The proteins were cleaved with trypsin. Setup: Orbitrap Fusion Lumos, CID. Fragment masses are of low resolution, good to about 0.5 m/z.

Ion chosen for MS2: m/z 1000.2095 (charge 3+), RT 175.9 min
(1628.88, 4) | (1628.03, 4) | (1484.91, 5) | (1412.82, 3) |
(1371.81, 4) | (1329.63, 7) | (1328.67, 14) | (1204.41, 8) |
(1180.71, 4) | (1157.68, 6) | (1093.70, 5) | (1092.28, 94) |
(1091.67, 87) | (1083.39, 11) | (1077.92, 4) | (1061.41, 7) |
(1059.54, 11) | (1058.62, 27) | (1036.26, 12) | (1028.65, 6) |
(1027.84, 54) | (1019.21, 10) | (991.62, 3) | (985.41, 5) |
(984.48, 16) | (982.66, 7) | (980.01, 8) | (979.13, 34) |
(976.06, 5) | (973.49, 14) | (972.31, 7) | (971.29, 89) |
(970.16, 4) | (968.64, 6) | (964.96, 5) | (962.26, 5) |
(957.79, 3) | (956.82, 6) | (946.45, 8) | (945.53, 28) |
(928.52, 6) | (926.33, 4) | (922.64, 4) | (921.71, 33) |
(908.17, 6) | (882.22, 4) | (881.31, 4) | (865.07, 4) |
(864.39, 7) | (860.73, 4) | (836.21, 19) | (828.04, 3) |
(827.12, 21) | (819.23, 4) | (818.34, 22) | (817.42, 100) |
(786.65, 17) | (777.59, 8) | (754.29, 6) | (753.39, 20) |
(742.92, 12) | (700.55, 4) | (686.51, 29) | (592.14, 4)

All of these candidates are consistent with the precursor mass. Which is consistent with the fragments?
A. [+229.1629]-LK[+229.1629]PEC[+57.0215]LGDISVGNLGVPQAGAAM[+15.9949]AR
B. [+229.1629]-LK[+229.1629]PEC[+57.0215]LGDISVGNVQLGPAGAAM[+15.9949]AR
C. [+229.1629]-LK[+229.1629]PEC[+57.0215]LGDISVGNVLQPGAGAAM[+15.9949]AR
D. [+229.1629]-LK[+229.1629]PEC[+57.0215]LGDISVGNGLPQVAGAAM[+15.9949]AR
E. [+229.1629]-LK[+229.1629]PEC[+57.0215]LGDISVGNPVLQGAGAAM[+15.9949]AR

Pick C, [+229.1629]-LK[+229.1629]PEC[+57.0215]LGDISVGNVLQPGAGAAM[+15.9949]AR. Matched b and y fragment ions: 17 for A, 21 for B, 23 for C, 17 for D and 19 for E.

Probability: 0.99
Annotation: y9 817.42 | b14 2+ 971.29 | b16 2+ 1091.67 | b15 2+ 1027.84 | b13 2+ 921.71 | b8 2+ 686.51 | y10 945.53 | y11 1058.62 | y9 isotope 818.34 | b11-H2O 2+ 827.12 | b11 2+ 836.21 | b10 2+ 786.65 | y14 1328.67 | b9 2+ 742.92 | y11 isotope 1059.54 | y10 isotope 946.45 | b19 2+ 1204.41 | y14 isotope 1329.63 | y10-NH3 928.52 | y12 1157.68 | b9 1484.91 | b8 1371.81 | b2 700.55 | y17 1628.03 | y17 isotope 1628.88 | b24 2+ 1412.82